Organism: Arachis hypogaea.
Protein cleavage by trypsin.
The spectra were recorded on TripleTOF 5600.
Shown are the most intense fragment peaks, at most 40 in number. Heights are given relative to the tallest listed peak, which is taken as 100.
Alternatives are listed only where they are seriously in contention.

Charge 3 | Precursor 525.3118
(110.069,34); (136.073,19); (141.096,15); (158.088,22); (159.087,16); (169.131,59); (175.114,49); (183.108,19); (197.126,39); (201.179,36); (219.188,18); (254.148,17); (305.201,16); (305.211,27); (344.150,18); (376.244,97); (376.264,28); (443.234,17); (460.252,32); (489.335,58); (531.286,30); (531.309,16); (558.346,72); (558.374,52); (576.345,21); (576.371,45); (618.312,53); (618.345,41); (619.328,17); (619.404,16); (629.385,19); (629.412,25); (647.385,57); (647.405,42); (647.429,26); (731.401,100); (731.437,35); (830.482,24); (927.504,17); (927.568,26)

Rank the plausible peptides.
  [iTRAQ8plex]-ALSAPVLSAVGER	0.99

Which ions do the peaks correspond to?
460.252 [y4], 531.286 [y5], 618.312 [y6], 731.401 [y7], 830.482 [y8], 376.244 [b1], 489.335 [b2], 576.371 [b3], 647.405 [b4], 344.150 [y3-NH3], 558.346 [b3-H2O], 629.385 [b4-H2O], 305.211 [cleaved tag]

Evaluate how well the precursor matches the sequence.
Using the theoretical m/z of 525.3120, one obtains an error of -0.4 ppm.

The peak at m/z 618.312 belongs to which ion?
The peak at m/z 618.312 comes from y6, that is, the last 6 residues (SAVGER), charge 1+.

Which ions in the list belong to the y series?
y4, y5, y6, y7 and y8.